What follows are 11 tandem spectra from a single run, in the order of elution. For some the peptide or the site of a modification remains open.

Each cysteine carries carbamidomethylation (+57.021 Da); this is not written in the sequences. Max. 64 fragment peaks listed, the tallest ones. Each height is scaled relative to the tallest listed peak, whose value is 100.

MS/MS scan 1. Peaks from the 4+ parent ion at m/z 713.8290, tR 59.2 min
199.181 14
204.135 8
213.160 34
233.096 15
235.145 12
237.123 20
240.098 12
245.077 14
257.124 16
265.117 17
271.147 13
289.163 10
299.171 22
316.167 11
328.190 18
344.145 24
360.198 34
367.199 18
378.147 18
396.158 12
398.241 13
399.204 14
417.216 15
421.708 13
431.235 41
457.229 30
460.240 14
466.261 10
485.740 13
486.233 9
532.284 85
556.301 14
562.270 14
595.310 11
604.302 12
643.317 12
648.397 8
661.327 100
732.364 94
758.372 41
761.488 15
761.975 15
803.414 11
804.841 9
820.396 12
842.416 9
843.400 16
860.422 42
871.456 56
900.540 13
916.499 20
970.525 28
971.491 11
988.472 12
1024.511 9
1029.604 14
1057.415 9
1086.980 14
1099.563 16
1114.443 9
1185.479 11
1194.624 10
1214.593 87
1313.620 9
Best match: AIMTYVSCYYHAFQGAQQAETAANR isolated at M+1 [high, 90%]
Assignments: y6 = 661.33 | y7 = 732.36 | y5 = 532.28 | y8 = 860.42 | y4 = 431.24 | y3 = 360.20 | internal-TY-CO = 237.12 | internal-MTY-H2O = 378.15 | internal-TY = 265.12 | y8-NH3 = 843.40 | internal-QQ = 257.12 | b4 = 417.22 | internal-MT = 233.10 | b5-H2O = 562.27 | b4-H2O = 399.20 | y19^2 = 1086.98 | y8-H2O^2 = 421.71 | y9-H2O^2 = 485.74 | y9 = 988.47 | y6-H2O = 643.32 | internal-MTY = 396.16 | b3 = 316.17 | y2 = 289.16 | y8-H2O = 842.42 | y9-NH3^2 = 486.23

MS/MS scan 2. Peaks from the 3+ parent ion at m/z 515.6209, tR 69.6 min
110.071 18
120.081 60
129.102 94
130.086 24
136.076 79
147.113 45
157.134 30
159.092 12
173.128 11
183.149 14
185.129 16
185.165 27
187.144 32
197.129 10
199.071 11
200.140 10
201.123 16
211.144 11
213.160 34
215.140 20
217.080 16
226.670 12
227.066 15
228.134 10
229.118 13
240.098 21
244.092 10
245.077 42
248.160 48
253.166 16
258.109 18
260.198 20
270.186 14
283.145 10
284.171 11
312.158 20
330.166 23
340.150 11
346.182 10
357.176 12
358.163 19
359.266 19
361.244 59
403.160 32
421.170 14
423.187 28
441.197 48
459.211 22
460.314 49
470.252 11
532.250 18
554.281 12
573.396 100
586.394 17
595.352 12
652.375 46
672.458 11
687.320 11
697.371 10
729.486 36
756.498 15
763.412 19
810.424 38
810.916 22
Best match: EDITLDEGVLVLTK [very high, 99%]
Assignments: y5 = 573.40 | y1-H2O = 129.10 | y3 = 361.24 | y4 = 460.31 | b4-H2O = 441.20 | y2 = 248.16 | y1 = 147.11 | b2 = 245.08 | y7 = 729.49 | y1-NH3 = 130.09 | a3 = 330.17 | b4 = 459.21 | b3 = 358.16 | a2 = 217.08 | b2-H2O = 227.07 | b5-H2O = 554.28 | b6 = 687.32 | y6 = 672.46 | b3-H2O = 340.15

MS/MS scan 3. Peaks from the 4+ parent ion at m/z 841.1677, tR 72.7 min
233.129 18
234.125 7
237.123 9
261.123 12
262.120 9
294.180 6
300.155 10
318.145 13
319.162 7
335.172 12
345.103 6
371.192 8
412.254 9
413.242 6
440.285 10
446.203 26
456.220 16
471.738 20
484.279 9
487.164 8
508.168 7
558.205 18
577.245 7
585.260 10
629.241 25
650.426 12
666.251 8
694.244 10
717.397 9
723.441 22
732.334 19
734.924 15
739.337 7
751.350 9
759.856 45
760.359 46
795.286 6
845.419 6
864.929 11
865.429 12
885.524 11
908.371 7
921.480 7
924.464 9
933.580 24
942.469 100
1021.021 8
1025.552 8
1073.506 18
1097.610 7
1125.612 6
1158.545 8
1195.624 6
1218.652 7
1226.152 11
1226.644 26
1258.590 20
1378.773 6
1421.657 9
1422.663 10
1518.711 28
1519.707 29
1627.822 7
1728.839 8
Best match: ITYDDNWPSVKPTLPLPYGQMPIFEHDGK isolated at M+3 [high, 85%]
Assignments: y8 = 942.47 | y13^2+i = 760.36 | y13^2 = 759.86 | y13+i = 1519.71 | y13 = 1518.71 | internal-PYGQ = 446.20 | y22^2+i = 1226.64 | y8^2 = 471.74 | y11 = 1258.59 | y6 = 732.33 | y9 = 1073.51 | y4 = 456.22 | internal-PYG = 318.15 | y15^2+i = 865.43 | y22^2 = 1226.15 | y15^2 = 864.93 | internal-KPTL = 440.29 | y5 = 585.26 | y12+i = 1422.66 | internal-PSVK = 412.25 | y12 = 1421.66 | y13-NH3^2 = 751.35 | y8-H2O = 924.46 | y15 = 1728.84 | internal-PYGQM = 577.25 | y16^2 = 921.48 | internal-PIFEHD = 739.34 | internal-YDDN = 508.17 | y3 = 319.16 | b7 = 908.37 | y7 = 845.42 | internal-DDN = 345.10

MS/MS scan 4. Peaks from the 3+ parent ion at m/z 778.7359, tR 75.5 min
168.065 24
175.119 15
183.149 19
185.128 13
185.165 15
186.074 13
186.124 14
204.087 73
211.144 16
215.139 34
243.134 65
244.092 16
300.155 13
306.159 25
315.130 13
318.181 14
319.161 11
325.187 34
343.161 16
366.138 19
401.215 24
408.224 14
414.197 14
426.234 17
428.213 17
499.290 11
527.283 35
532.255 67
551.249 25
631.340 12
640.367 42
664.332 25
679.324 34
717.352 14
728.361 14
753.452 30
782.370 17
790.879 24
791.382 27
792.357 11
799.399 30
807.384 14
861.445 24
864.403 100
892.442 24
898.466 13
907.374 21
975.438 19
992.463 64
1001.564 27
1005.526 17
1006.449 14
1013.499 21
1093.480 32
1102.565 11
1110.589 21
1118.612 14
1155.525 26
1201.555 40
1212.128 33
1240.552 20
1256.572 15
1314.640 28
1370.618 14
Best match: LADQVLLPLNTYQGQFPEMR isolated at M+1 [very high, 99%]
Assignments: y7 = 864.40 | y4 = 532.26 | y8 = 992.46 | b6 = 640.37 | b5 = 527.28 | y5 = 679.32 | internal-PLN = 325.19 | b7 = 753.45 | y13^2+i = 791.38 | y9 = 1155.53 | y2 = 306.16 | y13^2 = 790.88 | y8-NH3 = 975.44 | b4 = 428.21 | internal-PLNT = 426.23 | y13-NH3^2 = 782.37 | internal-DQV = 343.16 | y1 = 175.12 | y10 = 1256.57 | internal-PLNTYQ = 717.35 | y6 = 807.38 | internal-ADQV = 414.20 | y11 = 1370.62 | b2 = 185.13 | internal-ADQ = 315.13 | b3 = 300.16 | a5 = 499.29

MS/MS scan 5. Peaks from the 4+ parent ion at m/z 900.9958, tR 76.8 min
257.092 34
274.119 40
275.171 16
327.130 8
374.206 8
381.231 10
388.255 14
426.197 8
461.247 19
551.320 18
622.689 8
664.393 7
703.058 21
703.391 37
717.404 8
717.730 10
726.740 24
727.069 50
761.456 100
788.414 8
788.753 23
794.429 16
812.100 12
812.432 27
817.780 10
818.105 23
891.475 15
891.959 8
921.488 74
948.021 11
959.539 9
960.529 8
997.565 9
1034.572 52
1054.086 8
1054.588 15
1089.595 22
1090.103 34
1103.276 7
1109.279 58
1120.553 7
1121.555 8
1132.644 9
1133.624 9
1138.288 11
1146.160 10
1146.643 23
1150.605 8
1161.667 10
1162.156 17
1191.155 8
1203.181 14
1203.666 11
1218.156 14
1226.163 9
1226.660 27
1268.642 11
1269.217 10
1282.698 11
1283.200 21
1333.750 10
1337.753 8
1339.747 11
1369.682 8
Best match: WSPNDVLLHTLPLHHVHGIVNALLCPLYIGAK isolated at M+3 [moderate, 65%] or WSPNDVLLHTLPLHHVHGIVN[+0.9840]ALLCPLYIGAK isolated at M+2 [very low, 25%]
Assignments under the best match: y7 = 761.46 | y8 = 921.49 | y9 = 1034.57 | b2 = 274.12 | b14^2 = 812.43 | b22^2+i = 1226.66 | b23^2+i = 1283.20 | y8^2 = 461.25 | y5 = 551.32 | y3 = 275.17 | y4 = 388.26 | b23^2 = 1282.70 | y7^2 = 381.23 | b22^3 = 817.78 | y21^2 = 1161.67 | b22^2 = 1226.16 | b20^2 = 1133.62 | internal-PND = 327.13 | internal-PNDV = 426.20 | internal-PLY = 374.21 | y6 = 664.39

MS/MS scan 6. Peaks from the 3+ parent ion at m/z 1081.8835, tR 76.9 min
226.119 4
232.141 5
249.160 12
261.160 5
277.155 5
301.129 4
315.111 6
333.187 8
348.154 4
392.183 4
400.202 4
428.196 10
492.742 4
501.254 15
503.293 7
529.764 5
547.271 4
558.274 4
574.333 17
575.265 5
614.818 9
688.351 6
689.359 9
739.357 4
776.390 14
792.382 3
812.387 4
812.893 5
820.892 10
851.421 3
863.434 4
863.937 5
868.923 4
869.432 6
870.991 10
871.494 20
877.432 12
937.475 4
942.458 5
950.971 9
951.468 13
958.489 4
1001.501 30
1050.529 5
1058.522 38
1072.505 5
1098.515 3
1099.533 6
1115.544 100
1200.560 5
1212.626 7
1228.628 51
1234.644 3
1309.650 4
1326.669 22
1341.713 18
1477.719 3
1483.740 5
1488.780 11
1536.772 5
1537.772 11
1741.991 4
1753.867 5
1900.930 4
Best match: YIDEQTVIHINPCGLFIIGGPQSDAGLTGR isolated at M+2 [very high, 99%]
Assignments: y12 = 1115.54 | y13 = 1228.63 | y11 = 1058.52 | y10 = 1001.50 | b11 = 1326.67 | y14 = 1341.71 | y6 = 574.33 | y10^2 = 501.25 | y8 = 776.39 | b16^2+i = 951.47 | a2 = 249.16 | b15^2 = 877.43 | y15 = 1488.78 | b14^2 = 820.89 | internal-PCGL = 428.20 | y13^2 = 614.82 | b16^2 = 950.97 | y7 = 689.36 | y3 = 333.19 | b10 = 1212.63 | y5 = 503.29 | internal-PCGLFI = 688.35 | b9 = 1099.53 | b15-NH3^2+i = 869.43 | internal-PCG = 315.11 | y2 = 232.14 | internal-PCGLF = 575.27 | b16-NH3^2 = 942.46 | b15 = 1753.87 | b2 = 277.16 | y11^2 = 529.76 | internal-LF = 261.16 | b3 = 392.18 | b15-NH3^2 = 868.92 | b16 = 1900.93 | y12^2 = 558.27 | internal-PQ = 226.12 | y19^2 = 958.49 | b11-NH3 = 1309.65 | y10-NH3^2 = 492.74 | y12-NH3 = 1098.52 | b13^2 = 792.38

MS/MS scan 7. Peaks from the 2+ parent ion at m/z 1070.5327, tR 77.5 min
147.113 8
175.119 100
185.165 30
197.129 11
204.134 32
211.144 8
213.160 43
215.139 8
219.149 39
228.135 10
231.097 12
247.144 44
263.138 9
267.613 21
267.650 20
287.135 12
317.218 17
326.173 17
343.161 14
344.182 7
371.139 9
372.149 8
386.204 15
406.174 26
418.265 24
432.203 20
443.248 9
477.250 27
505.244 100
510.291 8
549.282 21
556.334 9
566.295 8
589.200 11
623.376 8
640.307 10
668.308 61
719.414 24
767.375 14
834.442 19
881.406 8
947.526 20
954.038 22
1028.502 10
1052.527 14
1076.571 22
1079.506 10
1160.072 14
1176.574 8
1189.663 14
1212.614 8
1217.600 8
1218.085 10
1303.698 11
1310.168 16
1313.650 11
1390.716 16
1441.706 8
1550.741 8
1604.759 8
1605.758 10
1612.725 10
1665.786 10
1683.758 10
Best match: FVLNDCSNLELDGLMTIGK isolated at M+1 [very high, 98%]
Assignments: b2 = 247.14 | a2 = 219.15 | y2 = 204.13 | y4 = 418.27 | y7 = 719.41 | y10 = 1076.57 | y9 = 947.53 | y8 = 834.44 | y3 = 317.22 | y13 = 1390.72 | y14-NH3^2 = 767.38 | internal-LND = 343.16 | y11 = 1189.66 | y12 = 1303.70 | y15 = 1665.79 | y16-H2O^2 = 881.41 | y14 = 1550.74 | y1 = 147.11

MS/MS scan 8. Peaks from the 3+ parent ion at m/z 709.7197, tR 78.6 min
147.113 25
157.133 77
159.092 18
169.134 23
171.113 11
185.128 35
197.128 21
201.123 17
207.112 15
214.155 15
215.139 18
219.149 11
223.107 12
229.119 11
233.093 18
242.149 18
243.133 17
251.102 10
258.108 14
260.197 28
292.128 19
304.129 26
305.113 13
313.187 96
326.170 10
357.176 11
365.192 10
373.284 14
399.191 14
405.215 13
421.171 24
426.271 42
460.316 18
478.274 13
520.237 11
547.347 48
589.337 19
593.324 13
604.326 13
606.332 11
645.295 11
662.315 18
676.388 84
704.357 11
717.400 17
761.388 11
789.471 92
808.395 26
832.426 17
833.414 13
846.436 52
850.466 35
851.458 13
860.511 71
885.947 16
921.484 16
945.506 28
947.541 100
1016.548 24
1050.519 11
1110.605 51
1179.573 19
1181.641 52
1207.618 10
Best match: AIQIYQEVAYSALESSLLK isolated at M+1 [very high, 99%]
Assignments: y9 = 947.54 | b3 = 313.19 | y7 = 789.47 | y6 = 676.39 | a2 = 157.13 | y8 = 860.51 | y11 = 1181.64 | b7 = 846.44 | y10 = 1110.61 | y5 = 547.35 | b4 = 426.27 | b2 = 185.13 | b8 = 945.51 | y2 = 260.20 | y1 = 147.11 | b9 = 1016.55 | internal-YQE = 421.17 | internal-YQ = 292.13 | b5 = 589.34 | y4 = 460.32 | internal-YS-H2O = 233.09 | internal-LE-CO = 215.14 | internal-IQ = 242.15 | internal-SL = 201.12 | b6 = 717.40 | internal-LE = 243.13 | internal-IQ-CO = 214.16 | internal-QE = 258.11 | y3 = 373.28 | internal-QIY = 405.22 | internal-YS-CO = 223.11 | internal-QEV = 357.18 | internal-VA = 171.11 | internal-EV = 229.12 | internal-YQEV = 520.24 | internal-YS = 251.10

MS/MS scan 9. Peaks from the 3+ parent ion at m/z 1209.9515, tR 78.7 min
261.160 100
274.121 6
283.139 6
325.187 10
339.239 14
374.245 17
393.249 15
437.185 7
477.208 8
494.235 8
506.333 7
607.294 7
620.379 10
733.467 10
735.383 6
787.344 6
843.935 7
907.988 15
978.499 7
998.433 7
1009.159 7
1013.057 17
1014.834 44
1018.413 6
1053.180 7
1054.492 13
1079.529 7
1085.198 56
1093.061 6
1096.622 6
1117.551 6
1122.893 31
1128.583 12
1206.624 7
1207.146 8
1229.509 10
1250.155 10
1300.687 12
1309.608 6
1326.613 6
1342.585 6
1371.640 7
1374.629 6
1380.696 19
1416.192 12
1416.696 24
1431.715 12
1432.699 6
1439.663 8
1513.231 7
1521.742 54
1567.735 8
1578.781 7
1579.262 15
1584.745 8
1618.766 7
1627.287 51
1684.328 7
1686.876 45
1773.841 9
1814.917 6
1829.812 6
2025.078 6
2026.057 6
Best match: FILPNPNACTSGVACPIKPNESYTYVLNIFVK isolated at M+1 [very high, 98%]
Assignments: b2 = 261.16 | y29^3 = 1085.20 | y27^2 = 1521.74 | y29^2 = 1627.29 | y14 = 1686.88 | y30^3 = 1122.89 | y25^2+i = 1416.70 | y24^2 = 1380.70 | b3 = 374.25 | y17^2 = 1013.06 | y3 = 393.25 | y15^2 = 907.99 | internal-PIK = 339.24 | y25^2 = 1416.19 | y19^2 = 1128.58 | y23^2 = 1300.69 | y6 = 733.47 | y5 = 620.38 | y22^2 = 1250.16 | internal-LPN = 325.19 | internal-PNPNA = 494.24 | b15-H2O = 1584.75 | y21^2 = 1206.62 | y14^2 = 843.94 | y4 = 506.33 | y27-NH3^2 = 1513.23 | y28^2 = 1578.78 | y29-NH3^2 = 1618.77 | y17 = 2025.08 | internal-PNA = 283.14 | y18^2 = 1093.06 | y9 = 1096.62

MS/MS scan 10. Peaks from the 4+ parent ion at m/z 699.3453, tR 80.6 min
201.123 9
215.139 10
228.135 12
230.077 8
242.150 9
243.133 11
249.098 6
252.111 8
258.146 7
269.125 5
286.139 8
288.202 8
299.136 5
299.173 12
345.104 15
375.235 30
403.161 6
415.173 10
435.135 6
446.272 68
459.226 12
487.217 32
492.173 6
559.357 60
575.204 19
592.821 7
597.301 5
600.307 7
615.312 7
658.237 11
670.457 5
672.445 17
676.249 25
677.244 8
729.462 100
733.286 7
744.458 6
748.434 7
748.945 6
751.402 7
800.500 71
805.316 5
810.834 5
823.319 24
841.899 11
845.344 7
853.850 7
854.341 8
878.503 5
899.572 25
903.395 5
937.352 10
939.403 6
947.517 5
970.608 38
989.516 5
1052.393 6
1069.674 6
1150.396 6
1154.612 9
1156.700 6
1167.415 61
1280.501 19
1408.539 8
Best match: HNYCTFNDDIQGTASVAVAGLLASLR isolated at M+1 [very high, 98%]
Assignments: y7 = 729.46 | y8 = 800.50 | y4 = 446.27 | b9 = 1167.42 | y5 = 559.36 | y10 = 970.61 | y3 = 375.24 | y9 = 899.57 | b5 = 676.25 | b6 = 823.32 | b10 = 1280.50 | b4 = 575.20 | y6 = 672.45 | internal-NDD = 345.10 | internal-VAG = 228.14 | internal-IQG = 299.17 | b5-H2O = 658.24 | b3 = 415.17 | b7 = 937.35 | internal-IQ = 242.15 | internal-SL = 201.12 | internal-ND = 230.08 | y2 = 288.20 | b15-NH3^2 = 854.34 | b2 = 252.11 | b12^2 = 733.29 | y16-H2O^2 = 748.43 | b15-H2O^2 = 853.85 | internal-ASV = 258.15 | b9-NH3 = 1150.40 | y11 = 1069.67 | b6-H2O^2 = 403.16 | y12 = 1156.70 | b8 = 1052.39 | b17-NH3^2 = 939.40 | internal-FNDD = 492.17 | b14-NH3^2 = 810.83 | b6-H2O = 805.32

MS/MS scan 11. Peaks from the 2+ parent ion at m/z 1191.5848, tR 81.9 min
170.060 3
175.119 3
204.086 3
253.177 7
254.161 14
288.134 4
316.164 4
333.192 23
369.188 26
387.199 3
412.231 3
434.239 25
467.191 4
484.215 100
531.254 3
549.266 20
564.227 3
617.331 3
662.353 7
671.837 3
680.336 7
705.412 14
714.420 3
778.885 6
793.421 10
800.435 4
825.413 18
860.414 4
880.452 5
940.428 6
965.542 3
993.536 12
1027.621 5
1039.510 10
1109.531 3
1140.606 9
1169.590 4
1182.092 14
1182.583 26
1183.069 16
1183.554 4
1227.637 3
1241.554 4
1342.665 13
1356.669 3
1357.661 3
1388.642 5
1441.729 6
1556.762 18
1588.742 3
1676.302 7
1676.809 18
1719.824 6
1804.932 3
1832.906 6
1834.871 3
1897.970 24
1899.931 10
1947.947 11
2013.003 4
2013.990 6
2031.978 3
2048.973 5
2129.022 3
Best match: RPDDPVLSIFSN[+0.9840]VDYIDTWK isolated at M+1 [high, 90%]
Assignments: b4 = 484.22 | prec-NH3^2 = 1182.58 | b3 = 369.19 | y3 = 434.24 | y16 = 1897.97 | y2 = 333.19 | y4 = 549.27 | y6 = 825.41 | b14 = 1556.76 | b2 = 254.16 | prec-H2O^2 = 1182.09 | b12 = 1342.67 | b9 = 993.54 | b17 = 1947.95 | b7 = 793.42 | y8 = 1039.51 | b10 = 1140.61 | y5 = 662.35 | b6 = 680.34 | b16 = 1832.91 | b13 = 1441.73 | y17+i = 2013.99 | b14^2 = 778.89 | b15 = 1719.82 | y11 = 1388.64 | b8 = 880.45 | b18 = 2048.97 | b15^2 = 860.41 | b4-NH3 = 467.19 | y17 = 2013.00 | internal-TW = 288.13 | y2-NH3 = 316.16 | b12^2 = 671.84 | y13 = 1588.74 | b11 = 1227.64 | b19-NH3^2 = 1109.53 | y4-H2O = 531.25 | a9 = 965.54

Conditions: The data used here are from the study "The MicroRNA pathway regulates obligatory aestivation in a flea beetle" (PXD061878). The sample under study is from Psylliodes chrysocephalus. Conditions of this sample: material: whole body, adult females (pool of 4). Digestion was done with trypsin. Fragmentation by HCD; spectra measured on Q Exactive.